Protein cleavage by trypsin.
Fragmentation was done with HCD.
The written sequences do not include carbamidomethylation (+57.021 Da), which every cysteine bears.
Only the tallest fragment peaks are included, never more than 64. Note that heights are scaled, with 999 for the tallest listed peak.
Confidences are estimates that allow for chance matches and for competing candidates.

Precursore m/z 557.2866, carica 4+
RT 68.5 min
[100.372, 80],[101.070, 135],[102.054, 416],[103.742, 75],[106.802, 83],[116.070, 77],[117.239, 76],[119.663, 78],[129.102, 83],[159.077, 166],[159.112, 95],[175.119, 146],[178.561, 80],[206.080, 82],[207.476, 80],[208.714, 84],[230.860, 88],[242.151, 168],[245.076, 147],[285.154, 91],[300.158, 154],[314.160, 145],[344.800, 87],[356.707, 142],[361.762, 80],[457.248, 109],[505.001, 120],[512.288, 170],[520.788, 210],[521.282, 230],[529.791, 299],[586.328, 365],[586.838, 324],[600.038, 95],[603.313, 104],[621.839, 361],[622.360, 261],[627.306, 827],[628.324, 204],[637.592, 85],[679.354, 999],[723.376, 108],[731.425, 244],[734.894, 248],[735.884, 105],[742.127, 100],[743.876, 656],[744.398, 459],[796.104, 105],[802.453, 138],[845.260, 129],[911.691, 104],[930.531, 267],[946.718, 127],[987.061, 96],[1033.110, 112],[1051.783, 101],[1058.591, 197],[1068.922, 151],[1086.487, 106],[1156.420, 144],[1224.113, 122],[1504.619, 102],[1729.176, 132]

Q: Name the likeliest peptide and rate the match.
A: [Acetyl]-NKLNDLEDALQQAKEDLAR [high]

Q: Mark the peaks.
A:
| m/z | ion |
|---|---|
| 175.119 | y1+ |
| 603.313 | y5+ |
| 802.453 | y7+ |
| 529.791 | y9++ |
| 586.328 | y10++ |
| 621.839 | y11++ |
| 679.354 | y12++ |
| 743.876 | y13++ |
| 285.154 | b2+ |
| 512.288 | b4+ |
| 627.306 | b5+ |
| 314.160 | b5++ |
| 457.248 | y4-NH3+ |
| 520.788 | y9-H2O++ |
| 723.376 | b6-NH3+ |
| 242.151 | int LQ |
| 245.076 | int ED |
| 300.158 | int DAL |
| 101.070 | immonium Q |
| 102.054 | immonium E |

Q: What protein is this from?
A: Keratin, type II cytoskeletal 1 (KRT1, P04264), residues 442 to 460.

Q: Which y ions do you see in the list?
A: y1, y5, y7, y9, y10, y11, y12 and y13.